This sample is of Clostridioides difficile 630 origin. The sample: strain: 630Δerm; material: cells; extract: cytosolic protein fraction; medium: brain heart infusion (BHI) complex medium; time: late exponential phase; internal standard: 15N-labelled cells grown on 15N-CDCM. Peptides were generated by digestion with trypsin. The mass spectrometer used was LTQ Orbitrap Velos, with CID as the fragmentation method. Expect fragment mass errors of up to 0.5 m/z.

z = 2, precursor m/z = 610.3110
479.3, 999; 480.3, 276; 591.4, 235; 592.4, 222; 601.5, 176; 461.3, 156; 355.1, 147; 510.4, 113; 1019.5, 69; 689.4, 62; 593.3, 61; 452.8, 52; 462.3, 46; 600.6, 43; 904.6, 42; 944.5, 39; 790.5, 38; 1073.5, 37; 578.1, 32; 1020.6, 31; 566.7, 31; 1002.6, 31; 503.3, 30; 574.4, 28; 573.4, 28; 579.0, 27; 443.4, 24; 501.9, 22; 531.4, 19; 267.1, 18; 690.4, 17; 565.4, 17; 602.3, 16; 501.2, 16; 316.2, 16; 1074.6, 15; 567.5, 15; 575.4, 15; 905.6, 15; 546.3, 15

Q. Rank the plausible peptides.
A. SLDNTGEKVEK
Certainty: confident
Close rivals: none

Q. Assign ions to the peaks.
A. b3 = 316.2, y8^2+ = 452.8, y4 = 503.3, y9^2+ = 510.4, prec-H2O^2+ = 601.5, y6 = 689.4, y6 isotope = 690.4, y7 = 790.5, y8 = 904.6, y8 isotope = 905.6, b9 = 944.5, y9-NH3 = 1002.6, y9 = 1019.5, y9 isotope = 1020.6, b10 = 1073.5, b10 isotope = 1074.6

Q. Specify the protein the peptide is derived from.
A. DNA ligase (ligA, Q180F3), residues 577 to 587.